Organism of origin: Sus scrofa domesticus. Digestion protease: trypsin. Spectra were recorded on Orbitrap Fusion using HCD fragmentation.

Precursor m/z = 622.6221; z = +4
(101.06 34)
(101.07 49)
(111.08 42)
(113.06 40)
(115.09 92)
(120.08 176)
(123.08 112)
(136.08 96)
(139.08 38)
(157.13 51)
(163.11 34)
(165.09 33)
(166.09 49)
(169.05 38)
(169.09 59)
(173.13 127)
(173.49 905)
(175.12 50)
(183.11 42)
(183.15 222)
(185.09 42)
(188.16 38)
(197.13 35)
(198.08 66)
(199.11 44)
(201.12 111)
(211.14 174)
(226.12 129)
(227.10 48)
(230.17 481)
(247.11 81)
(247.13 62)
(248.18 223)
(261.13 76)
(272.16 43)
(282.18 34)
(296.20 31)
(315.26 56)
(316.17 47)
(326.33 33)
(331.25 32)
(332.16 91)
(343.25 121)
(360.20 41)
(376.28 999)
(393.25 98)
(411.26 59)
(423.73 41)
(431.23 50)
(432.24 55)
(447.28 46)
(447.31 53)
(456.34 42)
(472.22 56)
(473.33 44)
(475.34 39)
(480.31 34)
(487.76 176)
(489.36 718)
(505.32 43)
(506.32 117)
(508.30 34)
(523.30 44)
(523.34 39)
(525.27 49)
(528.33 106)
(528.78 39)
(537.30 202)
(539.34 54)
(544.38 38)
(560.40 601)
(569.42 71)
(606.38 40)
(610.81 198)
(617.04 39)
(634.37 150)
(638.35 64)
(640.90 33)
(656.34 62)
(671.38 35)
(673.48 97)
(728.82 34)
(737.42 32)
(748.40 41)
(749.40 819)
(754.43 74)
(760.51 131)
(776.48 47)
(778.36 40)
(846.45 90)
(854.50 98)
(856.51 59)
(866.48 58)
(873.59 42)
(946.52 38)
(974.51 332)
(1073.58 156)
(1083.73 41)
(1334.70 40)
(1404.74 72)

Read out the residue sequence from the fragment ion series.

For precursor m/z 622.6221 and charge 4+: neutral mass 2486.459 Da.

Stepping through the y ions from the C-terminus, beginning from water plus a proton (19.018):
y1 376.28: +357.26 = K(+229.16)
y2 489.36: +113.08 = L/I
y3 560.40: +71.04 = A
y4 673.48: +113.08 = L/I
y5 760.51: +87.03 = S
y6 873.59: +113.08 = L/I
y8 1083.73: +210.14 = a gap (could be L/I + P, in either order)
Interval from the last y ion to the full peptide (MH+): 1403.74 = an unresolved gap

b series, read from the N-terminus, beginning at a proton (1.007):
b1 343.25: +342.24 = L/I with the terminal +229.16
b2 506.32: +163.07 = Y
b3 634.37: +128.05 = Q
b4 749.40: +115.03 = D
b5 846.45: +97.05 = P
b6 974.51: +128.06 = Q
b7 1073.58: +99.07 = V
b? 1404.74: +331.16 = an unresolved gap

Together the steps give (tmt)-LYQDPQV<331.16><210.14>LSLALK(tmt), with each open stretch written as its mass. I and L are not distinguished.

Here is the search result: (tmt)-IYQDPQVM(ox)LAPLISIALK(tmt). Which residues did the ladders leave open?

The gap of 331.16 is M(ox)LA, calculated 331.157.
The gap of 210.14 is PL, calculated 210.137.
Its calculated mass is 2486.459 Da, and the precursor gives 2486.459.

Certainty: almost certain, 99%
Fragment matches:
m/z 376.28: y1
m/z 749.40: b4
m/z 489.36: y2
m/z 560.40: y3
m/z 230.17: tag ion
m/z 974.51: b6
m/z 183.15: int PL-CO
m/z 211.14: int PL
m/z 1073.58: b7
m/z 634.37: b3
m/z 760.51: y5
m/z 226.12: int PQ
m/z 173.13: int IS-CO
m/z 343.25: b1
m/z 506.32: b2
m/z 201.12: int IS
m/z 673.48: y4
m/z 136.08: immonium Y
m/z 332.16: int M(ox)LA
m/z 846.45: b5
m/z 247.11: int VM(ox)
m/z 261.13: int M(ox)L
m/z 1404.74: b10
m/z 656.34: int PQVM(ox)LA
m/z 411.26: int PLIS
m/z 472.22: int PQVM(ox)
m/z 315.26: a1
m/z 431.23: int VM(ox)LA
m/z 101.07: immonium Q
m/z 272.16: int SIA
m/z 183.11: int IS-H2O
m/z 873.59: y6
m/z 360.20: int VM(ox)L
m/z 1083.73: y8
m/z 606.38: a3
m/z 946.52: a6
m/z 282.18: int LAP